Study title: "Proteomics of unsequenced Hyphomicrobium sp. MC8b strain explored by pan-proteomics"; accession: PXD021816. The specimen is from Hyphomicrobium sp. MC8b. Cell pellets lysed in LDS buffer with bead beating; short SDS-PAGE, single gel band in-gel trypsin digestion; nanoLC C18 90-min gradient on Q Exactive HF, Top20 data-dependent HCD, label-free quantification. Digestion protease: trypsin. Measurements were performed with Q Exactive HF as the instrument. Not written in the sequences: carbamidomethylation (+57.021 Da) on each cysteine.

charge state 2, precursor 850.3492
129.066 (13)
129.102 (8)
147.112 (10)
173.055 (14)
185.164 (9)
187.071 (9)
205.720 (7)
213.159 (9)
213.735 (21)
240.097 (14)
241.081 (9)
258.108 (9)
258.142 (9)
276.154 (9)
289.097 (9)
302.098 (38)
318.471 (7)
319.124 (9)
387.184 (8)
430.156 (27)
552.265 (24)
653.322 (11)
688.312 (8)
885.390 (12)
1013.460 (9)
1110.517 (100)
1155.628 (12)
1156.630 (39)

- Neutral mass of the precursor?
  (m/z − 1.00728) × 2 = 1698.684 Da.

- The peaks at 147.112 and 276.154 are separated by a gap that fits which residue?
  The gap amounts to 129.042; the matching residue is glutamate (E) at residue mass 129.043.

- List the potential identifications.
  #1 DGEQCPGATMTFEEK	99%

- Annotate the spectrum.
  129.066 [internal-GA], 129.102 [y1-H2O], 147.112 [y1], 173.055 [b2], 187.071 [internal-GE], 240.097 [internal-EQ-H2O], 258.108 [internal-EQ], 258.142 [y2-H2O], 276.154 [y2], 289.097 [internal-QC], 302.098 [b3], 387.184 [y3-H2O], 430.156 [b4], 552.265 [y4], 885.390 [y7], 1013.460 [y9], 1110.517 [y10]

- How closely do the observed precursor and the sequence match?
  Taking 850.3505 as the calculated m/z, the error equals -1.6 ppm.

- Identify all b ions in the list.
  b2, b3 and b4.